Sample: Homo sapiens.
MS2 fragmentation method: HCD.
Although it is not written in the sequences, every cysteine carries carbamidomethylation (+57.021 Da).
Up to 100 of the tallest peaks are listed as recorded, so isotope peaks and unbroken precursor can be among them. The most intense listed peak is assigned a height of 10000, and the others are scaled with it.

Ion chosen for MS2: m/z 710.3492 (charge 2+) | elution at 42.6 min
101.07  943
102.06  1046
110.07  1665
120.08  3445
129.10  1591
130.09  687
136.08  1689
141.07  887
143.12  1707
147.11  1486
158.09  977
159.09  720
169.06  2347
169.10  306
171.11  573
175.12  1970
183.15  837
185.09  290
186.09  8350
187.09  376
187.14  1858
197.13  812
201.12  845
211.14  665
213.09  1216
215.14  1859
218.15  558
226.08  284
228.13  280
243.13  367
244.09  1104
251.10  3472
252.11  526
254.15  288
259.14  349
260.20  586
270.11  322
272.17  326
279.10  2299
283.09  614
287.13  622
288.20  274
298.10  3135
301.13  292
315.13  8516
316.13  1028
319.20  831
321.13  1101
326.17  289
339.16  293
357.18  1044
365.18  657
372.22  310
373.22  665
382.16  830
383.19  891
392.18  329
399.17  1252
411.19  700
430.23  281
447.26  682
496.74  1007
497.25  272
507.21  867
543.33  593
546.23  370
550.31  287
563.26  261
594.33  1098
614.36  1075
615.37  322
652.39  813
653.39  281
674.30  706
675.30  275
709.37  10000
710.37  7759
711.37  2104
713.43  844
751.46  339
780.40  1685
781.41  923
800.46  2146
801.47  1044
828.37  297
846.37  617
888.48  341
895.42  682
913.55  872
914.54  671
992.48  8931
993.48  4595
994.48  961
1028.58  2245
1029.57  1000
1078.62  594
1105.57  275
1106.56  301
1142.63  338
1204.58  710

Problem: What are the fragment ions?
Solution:
mz,ion
147.11,y1 +K
218.15,y2 +A
319.20,y3 +T
447.26,y4 +Q
594.33,y5 +F
780.40,y6 +W
895.42,y7 +D
992.48,y8 +P
496.74,y8(2+)
1105.57,y9 +L
186.09,b2 +AN
315.13,b3 +E
129.10,y1-H2O
130.09,y1-NH3
201.12,y2-NH3
430.23,y4-NH3
169.06,b2-NH3
298.10,b3-NH3
411.19,b4-NH3
158.09,a2
287.13,a3
183.15,LP-CO internal
185.09,PD-CO internal
211.14,LP internal
213.09,PD internal
215.14,EL-CO internal
226.08,NE-H2O internal
243.13,EL internal
244.09,NE internal
326.17,LPD internal
339.16,NEL-H2O internal
357.18,NEL internal
399.17,PDW internal
546.23,PDWF internal
563.26,WFQT internal
674.30,PDWFQ internal
101.07,immonium Q
102.06,immonium E
120.08,immonium F
159.09,immonium W
187.09,b2+i
316.13,b3+i
497.25,y8(2+)+i
675.30,PDWFQ internal+i
781.41,y6+i
993.48,y8+i

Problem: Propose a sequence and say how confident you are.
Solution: ANELPDWFQTAK
Reliability: 99%
Other contenders: none found

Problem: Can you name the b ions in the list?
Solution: b2 and b3.

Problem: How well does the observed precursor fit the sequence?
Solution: Computed m/z 710.3488, giving +0.6 ppm error.

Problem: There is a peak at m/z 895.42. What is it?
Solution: The signal at m/z 895.42 is annotated y7: the last 7 residues (DWFQTAK), charge 1+.